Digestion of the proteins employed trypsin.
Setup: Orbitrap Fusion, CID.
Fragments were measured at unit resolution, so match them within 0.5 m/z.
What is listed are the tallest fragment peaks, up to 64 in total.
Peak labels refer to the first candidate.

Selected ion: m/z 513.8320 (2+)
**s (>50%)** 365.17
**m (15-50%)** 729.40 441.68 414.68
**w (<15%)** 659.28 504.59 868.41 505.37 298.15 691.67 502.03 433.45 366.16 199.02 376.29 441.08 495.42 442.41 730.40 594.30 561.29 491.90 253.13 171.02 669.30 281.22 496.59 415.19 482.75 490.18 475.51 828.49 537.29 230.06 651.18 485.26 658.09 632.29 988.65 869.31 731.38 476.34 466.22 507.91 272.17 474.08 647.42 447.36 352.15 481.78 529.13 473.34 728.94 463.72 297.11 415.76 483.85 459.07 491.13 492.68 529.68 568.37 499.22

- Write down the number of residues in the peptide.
  8 residues.

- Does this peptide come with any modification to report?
  Yes, it has a TMT 6/10/11-plex tag on K8.

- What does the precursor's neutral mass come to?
  (m/z − 1.00728) × 2 = 1025.649 Da.

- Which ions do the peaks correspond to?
  376.29 = y1 +K[+229.1629], 561.29 = y3 +QG, 729.40 = y5 +PA, 365.17 = y5++, 828.49 = y6 +V, 414.68 = y6++, 199.02 = b2 +VV, 298.15 = b3 +V, 594.30 = b6 +PAQ, 415.19 = y2-H2O, 171.02 = a2, 504.59 = prec-H2O++, 730.40 = y5 isotope

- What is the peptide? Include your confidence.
  1. VVVPAQGK[+229.1629]: 99%